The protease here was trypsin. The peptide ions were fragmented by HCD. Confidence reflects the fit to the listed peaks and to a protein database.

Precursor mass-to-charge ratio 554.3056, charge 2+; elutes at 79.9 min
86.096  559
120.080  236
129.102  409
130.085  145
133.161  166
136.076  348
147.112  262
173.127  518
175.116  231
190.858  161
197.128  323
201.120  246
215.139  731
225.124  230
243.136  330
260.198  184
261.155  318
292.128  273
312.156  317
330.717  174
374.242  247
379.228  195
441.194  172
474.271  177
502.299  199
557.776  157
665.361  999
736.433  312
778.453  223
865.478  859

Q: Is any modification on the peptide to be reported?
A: No, nothing to report.

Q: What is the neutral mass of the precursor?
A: 1106.597 Da, calculated as (m/z − 1.00728) × 2.

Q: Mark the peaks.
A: 147.112 is y1; 261.155 is y2; 374.242 is y3; 502.299 is y4; 665.361 is y5; 778.453 is y6; 865.478 is y7; 243.136 is b2; 129.102 is y1-H2O; 130.085 is y1-NH3; 225.124 is b2-H2O; 312.156 is b3-H2O; 215.139 is a2; 292.128 is internal YQ; 86.096 is L/I immonium; 136.076 is Y immonium

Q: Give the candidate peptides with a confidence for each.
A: {"ELSIYQLNK": "secure"}

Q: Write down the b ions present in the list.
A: b2.

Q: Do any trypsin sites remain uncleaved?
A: None.

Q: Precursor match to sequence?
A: m/z calculated: 554.3059. Resulting error: -0.5 ppm.